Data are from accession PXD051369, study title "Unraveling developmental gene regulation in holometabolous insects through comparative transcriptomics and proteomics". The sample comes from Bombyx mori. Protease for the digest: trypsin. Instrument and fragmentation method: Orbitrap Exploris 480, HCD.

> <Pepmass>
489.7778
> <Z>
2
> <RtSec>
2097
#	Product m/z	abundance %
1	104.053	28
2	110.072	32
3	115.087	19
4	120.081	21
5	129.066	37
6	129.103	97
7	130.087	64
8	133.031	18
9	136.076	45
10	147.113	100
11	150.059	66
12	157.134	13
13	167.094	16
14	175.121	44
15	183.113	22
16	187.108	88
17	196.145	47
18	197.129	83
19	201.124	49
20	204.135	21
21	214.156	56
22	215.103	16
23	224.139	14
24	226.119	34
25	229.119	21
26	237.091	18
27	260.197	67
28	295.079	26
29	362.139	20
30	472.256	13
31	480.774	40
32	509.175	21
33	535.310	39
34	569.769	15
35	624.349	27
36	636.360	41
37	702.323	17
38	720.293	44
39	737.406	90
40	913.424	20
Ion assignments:
129.10,y1-H2O
130.09,y1-NH3
147.11,y1
214.16,a2
224.14,b2-H2O
260.20,y2
480.77,p-H2O++
535.31,y5
636.36,y6
737.41,y7
Possible identities:
  QITTSSTLK	99%
Mods: none
Formula: C41H75N11O16
Calculated mass: 977.5393 Da
Precursor error: +1.8 ppm
Share of listed intensity explained: 39%
Backbone bonds with an ion: 5 of 8
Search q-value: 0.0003
Order not shown by the fragments: Q1-I2, S5-T7